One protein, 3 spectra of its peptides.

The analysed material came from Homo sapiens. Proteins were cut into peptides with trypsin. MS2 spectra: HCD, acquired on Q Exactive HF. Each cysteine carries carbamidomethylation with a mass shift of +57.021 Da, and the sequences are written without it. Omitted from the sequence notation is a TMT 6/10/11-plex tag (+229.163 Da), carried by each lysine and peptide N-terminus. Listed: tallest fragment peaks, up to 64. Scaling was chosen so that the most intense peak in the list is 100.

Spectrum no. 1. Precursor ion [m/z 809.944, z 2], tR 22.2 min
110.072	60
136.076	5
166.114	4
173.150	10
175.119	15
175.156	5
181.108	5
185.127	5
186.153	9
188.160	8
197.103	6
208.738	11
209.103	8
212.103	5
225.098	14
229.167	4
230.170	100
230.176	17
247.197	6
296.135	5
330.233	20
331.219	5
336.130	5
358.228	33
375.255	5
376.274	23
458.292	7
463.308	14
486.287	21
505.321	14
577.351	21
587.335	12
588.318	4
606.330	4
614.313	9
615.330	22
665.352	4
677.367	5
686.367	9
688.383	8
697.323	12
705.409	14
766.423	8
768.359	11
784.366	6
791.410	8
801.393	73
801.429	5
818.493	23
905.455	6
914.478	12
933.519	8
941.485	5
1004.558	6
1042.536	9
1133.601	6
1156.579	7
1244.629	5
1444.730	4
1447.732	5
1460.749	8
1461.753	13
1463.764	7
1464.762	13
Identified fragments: y1 +K = 376.274 | y2 +S = 463.308 | y3 +N = 577.351 | y4 +Q = 705.409 | y5 +I = 818.493 | y6 +D = 933.519 | y7 +A = 1004.558 | y8 +E = 1133.601 | b1 +Q = 358.228 | b2 +Q = 486.287 | b3 +E = 615.330 | b4 +A = 686.367 | b5 +D = 801.393 | b6 +I = 914.478 | b7 +Q = 1042.536 | b8 +N = 1156.579 | y4-NH3 = 688.383 | y9-NH3 = 1244.629 | b5-NH3 = 784.366 | a1 = 330.233 | a2 = 458.292 | a3 = 587.335 | precursor-NH3 2+ = 801.429 | tag ion = 230.170
Likeliest peptide: QQEADIQNSK
Assignment confidence: firm

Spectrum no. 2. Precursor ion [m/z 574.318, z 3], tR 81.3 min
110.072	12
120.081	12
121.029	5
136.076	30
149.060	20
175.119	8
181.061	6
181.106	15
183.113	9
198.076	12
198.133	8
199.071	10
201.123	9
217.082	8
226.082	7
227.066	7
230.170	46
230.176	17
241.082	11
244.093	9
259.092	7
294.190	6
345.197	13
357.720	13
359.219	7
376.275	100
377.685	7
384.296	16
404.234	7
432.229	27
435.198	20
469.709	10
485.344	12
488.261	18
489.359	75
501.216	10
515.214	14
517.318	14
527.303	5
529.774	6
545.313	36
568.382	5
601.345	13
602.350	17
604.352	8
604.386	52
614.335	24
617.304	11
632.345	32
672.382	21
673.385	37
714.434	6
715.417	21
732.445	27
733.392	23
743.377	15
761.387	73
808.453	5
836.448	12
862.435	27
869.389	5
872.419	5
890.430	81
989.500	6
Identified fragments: y1 +K = 376.275 | y2 +L = 489.359 | y3 +D = 604.386 | y4 +Q = 732.445 | b1 +D = 345.197 | b2 +S = 432.229 | b3 +L = 545.313 | b4 +S = 632.345 | b5 +E = 761.387 | b6 +E = 890.430 | b7 +V = 989.500 | y4-H2O = 714.434 | y4-NH3 = 715.417 | y4-H2O 2+ = 357.720 | b3-H2O = 527.303 | b4-H2O = 614.335 | b5-H2O = 743.377 | b6-H2O = 872.419 | a2 = 404.234 | a3 = 517.318 | a4 = 604.352 | a5 = 733.392 | a6 = 862.435 | internal SL-H2O = 183.113 | internal SE-H2O = 199.071 | internal SL = 201.123 | internal SE = 217.082 | internal EE-H2O = 241.082 | internal QD = 244.093 | internal EE = 259.092 | tag ion = 230.170
Likeliest peptide: DSLSEEVQDLK
Assignment confidence: firm

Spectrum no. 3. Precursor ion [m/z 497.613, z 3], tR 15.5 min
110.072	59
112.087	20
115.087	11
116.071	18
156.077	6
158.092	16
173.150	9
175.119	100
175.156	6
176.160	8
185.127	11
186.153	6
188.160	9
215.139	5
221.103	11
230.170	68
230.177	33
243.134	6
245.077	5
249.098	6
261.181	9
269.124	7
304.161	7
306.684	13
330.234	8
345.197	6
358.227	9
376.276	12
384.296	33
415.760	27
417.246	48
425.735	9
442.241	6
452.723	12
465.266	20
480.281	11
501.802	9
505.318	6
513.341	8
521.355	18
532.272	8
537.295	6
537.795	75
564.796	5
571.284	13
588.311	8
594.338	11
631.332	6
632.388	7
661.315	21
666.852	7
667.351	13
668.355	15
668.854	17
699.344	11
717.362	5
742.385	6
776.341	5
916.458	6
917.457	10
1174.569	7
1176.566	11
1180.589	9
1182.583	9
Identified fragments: y1 +R = 175.119 | y2 +E = 304.161 | y3 +L = 417.246 | y4 +D = 532.272 | y5 +E = 661.315 | y6 +D = 776.341 | b1 +Q = 358.227 | b3 2+ +KD = 415.760 | b4 2+ +E = 480.281 | b5 2+ +D = 537.795 | b6 2+ +L = 594.338 | y1-NH3 = 158.092 | a1 = 330.234 | internal KDED = 717.362 | Imm-R-NH3 = 112.087 | tag ion = 230.170
Likeliest peptide: QKDEDLER
Assignment confidence: firm

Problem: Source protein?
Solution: Golgin subfamily B member 1 (GOLGB1, Q14789).